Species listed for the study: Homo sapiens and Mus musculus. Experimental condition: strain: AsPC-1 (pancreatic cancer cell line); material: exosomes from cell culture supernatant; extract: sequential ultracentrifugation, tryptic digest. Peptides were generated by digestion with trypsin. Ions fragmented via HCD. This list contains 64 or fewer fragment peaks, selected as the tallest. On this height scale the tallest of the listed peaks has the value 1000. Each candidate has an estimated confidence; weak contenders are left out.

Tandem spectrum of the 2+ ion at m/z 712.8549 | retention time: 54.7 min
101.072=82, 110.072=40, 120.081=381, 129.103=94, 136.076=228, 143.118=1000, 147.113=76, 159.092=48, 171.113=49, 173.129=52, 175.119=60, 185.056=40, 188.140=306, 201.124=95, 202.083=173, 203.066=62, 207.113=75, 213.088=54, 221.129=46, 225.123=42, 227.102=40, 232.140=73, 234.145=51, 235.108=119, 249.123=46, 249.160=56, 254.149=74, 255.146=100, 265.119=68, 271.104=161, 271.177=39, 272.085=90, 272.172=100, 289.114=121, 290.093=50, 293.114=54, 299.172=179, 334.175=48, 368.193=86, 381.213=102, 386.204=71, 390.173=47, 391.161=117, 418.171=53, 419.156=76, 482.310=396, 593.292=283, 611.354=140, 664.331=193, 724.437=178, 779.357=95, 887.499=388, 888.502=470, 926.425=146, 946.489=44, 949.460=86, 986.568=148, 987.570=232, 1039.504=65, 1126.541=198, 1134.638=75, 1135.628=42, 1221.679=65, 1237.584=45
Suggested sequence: [+57.0215]-LQSLFDAPDFSK 0.90
PTMs: carbamidomethylation on the N-terminus
Elemental formula: C65H97N15O21
Mass error: -2.2 ppm
Protein match: Pigment epithelium-derived factor (SERPINF1, Q95121)
Measured neutral mass: 1423.695 Da
Stretches of unproven order: P8-D9
What each peak is: 101.072 = imm Q | 120.081 = imm F | 129.103 = y1-18 | 143.118 = a1 | 147.113 = y1 | 171.113 = b1 | 234.145 = y2 | 271.177 = a2 | 299.172 = b2 | 368.193 = b3-18 | 381.213 = y3 | 386.204 = b3 | 593.292 = y5 | 664.331 = y6 | 779.357 = y7 | 926.425 = y8 | 1039.504 = y9 | 1126.541 = y10 | 1237.584 = y11-17